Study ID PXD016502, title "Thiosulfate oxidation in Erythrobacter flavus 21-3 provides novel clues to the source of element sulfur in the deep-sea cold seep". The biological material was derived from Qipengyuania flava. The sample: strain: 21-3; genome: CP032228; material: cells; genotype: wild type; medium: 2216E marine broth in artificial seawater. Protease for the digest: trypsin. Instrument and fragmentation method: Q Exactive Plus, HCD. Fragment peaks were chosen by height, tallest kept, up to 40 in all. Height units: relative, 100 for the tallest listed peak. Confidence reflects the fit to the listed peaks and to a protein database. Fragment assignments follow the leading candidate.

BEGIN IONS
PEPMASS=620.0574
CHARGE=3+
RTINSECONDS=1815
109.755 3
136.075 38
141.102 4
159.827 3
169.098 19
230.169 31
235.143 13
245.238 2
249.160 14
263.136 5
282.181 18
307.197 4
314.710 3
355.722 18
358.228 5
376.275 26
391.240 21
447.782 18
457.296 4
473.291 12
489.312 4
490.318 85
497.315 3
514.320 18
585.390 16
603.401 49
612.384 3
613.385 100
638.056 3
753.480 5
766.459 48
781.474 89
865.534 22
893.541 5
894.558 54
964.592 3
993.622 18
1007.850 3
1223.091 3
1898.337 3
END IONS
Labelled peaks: b4 (613.385); b6 (781.474); y2 (490.318); b7 (894.558); y3 (603.401); y4 (766.459); imm. Y (136.075); cleaved tag (230.169); y1 (376.275); y5 (865.534); int PA (169.098); int PAL (282.181); b3 (514.320); b8 (993.622); y3-H2O (585.390); int VY-CO (235.143); y2-NH3 (473.291); b1 (358.228); a6 (753.480); int VY (263.136); int PA-CO (141.102); b2 (457.296); y6 (964.592)
Top hit: [+229.1629]-QVGVPALVVYLNK[+229.1629] (almost certain)
Chemical formula: C82[13C]8H150N18[15N]2O21; Share of listed intensity explained: 86%; Bonds covered: 11 of 12